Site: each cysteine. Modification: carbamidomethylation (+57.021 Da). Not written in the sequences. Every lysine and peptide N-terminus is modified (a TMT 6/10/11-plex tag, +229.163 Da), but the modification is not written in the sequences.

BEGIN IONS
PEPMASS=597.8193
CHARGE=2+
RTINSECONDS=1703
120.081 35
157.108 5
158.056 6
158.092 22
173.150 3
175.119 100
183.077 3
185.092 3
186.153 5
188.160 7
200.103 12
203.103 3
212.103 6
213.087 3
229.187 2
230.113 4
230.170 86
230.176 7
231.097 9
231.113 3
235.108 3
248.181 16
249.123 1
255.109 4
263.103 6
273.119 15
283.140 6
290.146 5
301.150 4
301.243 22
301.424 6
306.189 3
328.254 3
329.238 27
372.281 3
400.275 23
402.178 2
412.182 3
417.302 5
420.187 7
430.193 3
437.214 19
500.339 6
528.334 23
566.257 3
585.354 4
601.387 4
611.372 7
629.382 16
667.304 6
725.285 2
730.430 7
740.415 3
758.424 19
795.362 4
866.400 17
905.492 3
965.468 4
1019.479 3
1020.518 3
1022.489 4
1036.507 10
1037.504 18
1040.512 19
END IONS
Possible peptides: {"VAQTEFDR": 0.99}
Modified residues: only the fixed ones
Elemental formula: C49[13C]4H84N13[15N]O17
Calculated mass: 1193.6243 Da
Matched intensity: 79%
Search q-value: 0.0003
From protein: Endophilin-B2 (Sh3glb2, Q8R3V5)
Position in protein: 223-230
Protein's organism: Mus musculus
Peak identities: 175.119: y1, 290.146: y2, 437.214: y3, 566.257: y4, 667.304: y5, 795.362: y6, 866.400: y7, 329.238: b1, 400.275: b2, 528.334: b3, 629.382: b4, 758.424: b5, 905.492: b6, 1020.518: b7, 157.108: y1-H2O, 158.092: y1-NH3, 273.119: y2-NH3, 420.187: y3-NH3, 611.372: b4-H2O, 740.415: b5-H2O, 301.243: a1, 372.281: a2, 500.339: a3, 601.387: a4, 730.430: a5, 200.103: internal-AQ, 203.103: internal-TE-CO, 212.103: internal-QT-H2O, 213.087: internal-TE-H2O, 230.113: internal-QT, 231.097: internal-TE, 235.108: internal-FD-CO, 263.103: internal-FD, 283.140: internal-AQT-H2O, 301.150: internal-AQT, 430.193: internal-AQTE, 120.081: imm. F, 230.170: tag ion

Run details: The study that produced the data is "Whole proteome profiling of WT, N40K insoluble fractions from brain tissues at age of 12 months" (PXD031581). The specimen is from Mus musculus. Hippocampus extracted with RIPA; insoluble pellet in 8 M urea/2% SDS, in-gel digestion, TMT labeling, basic pH RP-HPLC into 80 fractions, 2.5 h C18 nanoLC gradient, Q Exactive HF data-dependent MS/MS. Sample conditions: run type: fraction series; material: hippocampus; time: 12 months of age; extract: RIPA-insoluble fraction (8 M urea, 2% SDS); tmt mix: wild type and N40K transgenic; fraction: 29. Proteolysis was carried out with trypsin. Fragmentation was carried out by HCD, with Q Exactive HF as the instrument.